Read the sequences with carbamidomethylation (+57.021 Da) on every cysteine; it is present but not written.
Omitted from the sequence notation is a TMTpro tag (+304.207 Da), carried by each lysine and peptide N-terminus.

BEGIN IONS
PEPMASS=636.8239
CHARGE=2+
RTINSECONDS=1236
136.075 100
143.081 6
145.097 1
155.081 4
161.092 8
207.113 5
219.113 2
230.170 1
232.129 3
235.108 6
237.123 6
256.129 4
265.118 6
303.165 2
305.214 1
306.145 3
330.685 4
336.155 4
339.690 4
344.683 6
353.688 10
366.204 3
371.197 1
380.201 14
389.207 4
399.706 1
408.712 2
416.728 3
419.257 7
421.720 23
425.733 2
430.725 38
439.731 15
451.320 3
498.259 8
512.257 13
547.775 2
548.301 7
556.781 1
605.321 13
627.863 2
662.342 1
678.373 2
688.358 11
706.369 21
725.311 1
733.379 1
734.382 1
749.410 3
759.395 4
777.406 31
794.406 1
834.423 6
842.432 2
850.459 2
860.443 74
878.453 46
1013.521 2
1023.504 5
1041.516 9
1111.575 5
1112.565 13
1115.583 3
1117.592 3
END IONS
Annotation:
| m/z | ion |
|---|---|
| 161.092 | y2 +AA |
| 232.129 | y3 +A |
| 419.257 | b1 +N |
| 548.301 | b2 +E |
| 605.321 | b3 +G |
| 706.369 | b4 +T |
| 777.406 | b5 +A |
| 878.453 | b6 +T |
| 1041.516 | b7 +Y |
| 143.081 | y2-H2O |
| 688.358 | b4-H2O |
| 759.395 | b5-H2O |
| 860.443 | b6-H2O |
| 1023.504 | b7-H2O |
| 678.373 | a4 |
| 749.410 | a5 |
| 850.459 | a6 |
| 1013.521 | a7 |
| 207.113 | int. YA-CO |
| 235.108 | int. YA |
| 237.123 | int. TY-CO |
| 265.118 | int. TY |
| 306.145 | int. YAA |
| 336.155 | int. ATY |
| 136.075 | Imm-Y |
| 305.214 | cleaved tag |
ID: NEGTATYAAA
How sure: almost certain, 99%
Next best: nothing close
Molecular formula: C48[13C]7H86N12[15N]2O20
Calculated monoisotopic mass: 1271.6318 Da
Precursor mass error: +1.1 ppm
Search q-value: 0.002
Source protein: Junction plakoglobin (Jup, Q02257)
Observed mass: 1271.633 Da

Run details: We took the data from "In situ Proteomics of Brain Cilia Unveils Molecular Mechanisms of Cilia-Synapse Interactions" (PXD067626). The sample under study is from Mus musculus. Sample details: extract: streptavidin-enriched biotinylated proteins; fraction: fraction 1. Digestion was done with trypsin. Fragmentation technique: HCD.